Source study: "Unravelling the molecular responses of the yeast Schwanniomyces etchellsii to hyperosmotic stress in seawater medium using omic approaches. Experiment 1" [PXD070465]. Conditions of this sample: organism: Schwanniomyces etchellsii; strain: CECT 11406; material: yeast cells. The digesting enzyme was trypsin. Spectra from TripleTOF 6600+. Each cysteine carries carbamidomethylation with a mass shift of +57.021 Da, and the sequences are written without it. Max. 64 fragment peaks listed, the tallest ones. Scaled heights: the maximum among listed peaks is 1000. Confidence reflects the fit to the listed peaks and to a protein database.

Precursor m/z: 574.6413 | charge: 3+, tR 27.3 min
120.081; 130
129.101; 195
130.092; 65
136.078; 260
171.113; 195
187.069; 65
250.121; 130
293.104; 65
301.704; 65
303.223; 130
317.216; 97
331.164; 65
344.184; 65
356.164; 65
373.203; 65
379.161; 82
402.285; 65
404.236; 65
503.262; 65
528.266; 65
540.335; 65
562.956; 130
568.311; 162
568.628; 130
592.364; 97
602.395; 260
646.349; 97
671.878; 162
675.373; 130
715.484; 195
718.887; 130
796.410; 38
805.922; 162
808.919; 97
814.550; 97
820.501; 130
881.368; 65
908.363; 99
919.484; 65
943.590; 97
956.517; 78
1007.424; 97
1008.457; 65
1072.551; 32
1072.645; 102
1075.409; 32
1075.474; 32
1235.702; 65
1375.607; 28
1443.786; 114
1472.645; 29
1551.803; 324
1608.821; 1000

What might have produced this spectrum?
LGDSNYEEVLSLVKR
Confidence: 99%

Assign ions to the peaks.
136.078: immonium Y, 171.113: b2, 301.704: y5^2, 402.285: y3, 568.628: precursor-18^3, 602.395: y5, 675.373: y11^2, 715.484: y6, 718.887: y12^2, 796.410: y14-17^2, 814.550: y7, 908.363: b8, 943.590: y8, 1007.424: b9, 1072.645: y9, 1235.702: y10, 1551.803: y13, 1608.821: y14

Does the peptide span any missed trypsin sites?
1; cleavage was missed after K14.

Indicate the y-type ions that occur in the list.
y3, y5, y6, y7, y8, y9, y10, y11, y12, y13 and y14.

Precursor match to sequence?
Calc. m/z 574.6405, error +1.5 ppm.

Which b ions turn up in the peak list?
b2, b8 and b9.